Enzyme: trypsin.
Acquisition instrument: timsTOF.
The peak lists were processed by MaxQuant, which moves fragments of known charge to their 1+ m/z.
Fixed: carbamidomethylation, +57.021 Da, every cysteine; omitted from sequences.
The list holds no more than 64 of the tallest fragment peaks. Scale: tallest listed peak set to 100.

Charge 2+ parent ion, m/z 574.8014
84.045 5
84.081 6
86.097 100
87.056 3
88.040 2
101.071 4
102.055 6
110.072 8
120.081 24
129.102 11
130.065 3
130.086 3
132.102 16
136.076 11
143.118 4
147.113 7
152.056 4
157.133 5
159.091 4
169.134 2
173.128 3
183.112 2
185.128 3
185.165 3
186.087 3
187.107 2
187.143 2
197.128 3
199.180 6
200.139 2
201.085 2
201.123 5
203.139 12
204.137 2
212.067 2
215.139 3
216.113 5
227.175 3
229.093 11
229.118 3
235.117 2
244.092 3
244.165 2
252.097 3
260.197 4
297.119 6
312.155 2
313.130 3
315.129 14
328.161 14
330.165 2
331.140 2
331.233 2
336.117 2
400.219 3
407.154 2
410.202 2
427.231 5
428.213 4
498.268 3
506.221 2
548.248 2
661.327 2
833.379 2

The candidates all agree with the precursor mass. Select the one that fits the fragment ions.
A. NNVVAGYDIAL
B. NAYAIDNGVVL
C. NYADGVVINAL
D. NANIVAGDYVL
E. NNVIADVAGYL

Which one? A, NNVVAGYDIAL. For the b and y ions, the match counts are 7 for A, 2 for B, 2 for C, 2 for D and 3 for E.

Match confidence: 99%
Explained peaks:
86.10	immonium L/I
87.06	a1
88.04	immonium D
132.10	y1
136.08	immonium Y
185.13	y2-H2O
201.12	internal DI-CO
203.14	y2
212.07	b2-NH3
229.09	b2
229.12	internal DI
328.16	b3
336.12	internal GYD
407.15	internal AGYD
410.20	b4-NH3
427.23	b4
498.27	b5
833.38	b8